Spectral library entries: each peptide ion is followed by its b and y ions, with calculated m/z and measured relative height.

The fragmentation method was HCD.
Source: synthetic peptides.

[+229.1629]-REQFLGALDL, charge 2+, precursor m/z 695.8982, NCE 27
132.102	1 (y1)
247.129	6 (y2)
360.213	2 (y3)
386.271	1 (b1)
452.266	4 (b5^2+)
480.777	3 (b6^2+)
515.314	2 (b2)
516.295	12 (b7^2+)
572.837	28 (b8^2+)
630.351	100 (b9^2+)
643.372	1 (b3)
790.441	1 (b4)
903.525	1 (b5)
1031.583	2 (b7)
1144.668	2 (b8)

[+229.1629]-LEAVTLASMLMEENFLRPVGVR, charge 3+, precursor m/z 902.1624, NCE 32
175.119	85 (y1)
343.254	68 (b1)
472.297	74 (b2)
527.330	66 (y5)
529.317	100 (y9^2+)
543.334	56 (b3)
593.838	54 (y10^2+)
642.402	60 (b4)
743.450	43 (b5)
856.534	27 (b6)
889.458	19 (y15^2+)
924.977	16 (y16^2+)
927.571	40 (b7)
1014.603	31 (b8)
1032.042	64 (y18^2+)
1081.577	37 (y19^2+)
1089.579	49 (b17^2+)
1117.095	93 (y20^2+)
1181.616	81 (y21^2+)
1258.728	25 (b10)
1265.684	49 (b21^2+)
1647.854	20 (b13)

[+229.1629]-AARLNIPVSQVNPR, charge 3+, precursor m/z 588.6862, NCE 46
175.119	67 (y1)
264.676	46 (b3^2+)
272.172	81 (y2)
301.207	27 (b1)
321.218	6 (b4^2+)
372.244	35 (b2)
378.240	73 (b5^2+)
386.215	19 (y3)
434.782	49 (b6^2+)
483.308	60 (b7^2+)
485.283	21 (y4)
528.346	6 (b3)
532.843	40 (b8^2+)
576.359	39 (b9^2+)
613.342	12 (y5)
640.388	34 (b10^2+)
689.922	2 (b11^2+)
700.374	62 (y6)
746.943	4 (b12^2+)
755.473	18 (b5)
799.442	29 (y7)
868.557	8 (b6)
896.495	100 (y8)
1009.579	8 (y9)
1064.678	2 (b8)
1151.710	5 (b9)
1236.706	6 (y11)